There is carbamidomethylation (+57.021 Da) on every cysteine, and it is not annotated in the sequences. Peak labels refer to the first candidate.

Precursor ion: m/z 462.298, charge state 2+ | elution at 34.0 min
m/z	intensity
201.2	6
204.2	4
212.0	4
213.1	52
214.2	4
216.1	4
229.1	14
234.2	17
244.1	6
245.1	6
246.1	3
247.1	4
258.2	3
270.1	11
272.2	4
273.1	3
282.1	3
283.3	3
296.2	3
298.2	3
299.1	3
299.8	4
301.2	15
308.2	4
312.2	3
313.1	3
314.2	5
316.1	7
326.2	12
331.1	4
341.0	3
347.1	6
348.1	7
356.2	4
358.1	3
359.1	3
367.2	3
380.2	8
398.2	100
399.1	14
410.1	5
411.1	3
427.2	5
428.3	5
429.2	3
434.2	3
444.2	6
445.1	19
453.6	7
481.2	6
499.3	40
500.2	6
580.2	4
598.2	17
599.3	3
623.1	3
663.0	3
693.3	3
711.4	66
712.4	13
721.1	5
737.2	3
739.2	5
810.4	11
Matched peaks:
204.2	y2+
213.1	b2+
298.2	a3+
301.2	y3+
308.2	b3-H2O+
326.2	b3+
398.2	y4+
399.1	y4+ isotope
481.2	y5-H2O+
499.3	y5+
500.2	y5+ isotope
598.2	y6+
599.3	y6+ isotope
711.4	y7+
712.4	y7+ isotope
810.4	y8+
Best hit: IVLVTPPGK
Match confidence: fairly high, 90%
Elemental formula: C44H78N10O11
Calculated monoisotopic mass: 922.5852 Da
Share of listed intensity explained: 60%
Bonds covered: 7 of 8
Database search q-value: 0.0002
Source protein: Histidinol dehydrogenase (hisD, O34651)
Protein positions: 150-158
Species: Bacillus subtilis
Measured neutral mass: 922.581 Da

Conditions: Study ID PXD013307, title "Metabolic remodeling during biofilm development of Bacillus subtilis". Source organism: Bacillus subtilis subsp. subtilis NCIB 3610 = ATCC 6051 = DSM 10. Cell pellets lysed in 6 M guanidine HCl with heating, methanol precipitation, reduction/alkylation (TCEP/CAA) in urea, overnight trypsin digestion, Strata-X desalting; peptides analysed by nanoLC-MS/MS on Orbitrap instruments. Conditions of this sample: strain: NCIB 3610; material: pellicle biofilm cells; time: 32 h. Cleavage enzyme: trypsin. Acquired with HCD fragmentation. MS2 resolution: low (0.5 m/z tolerance).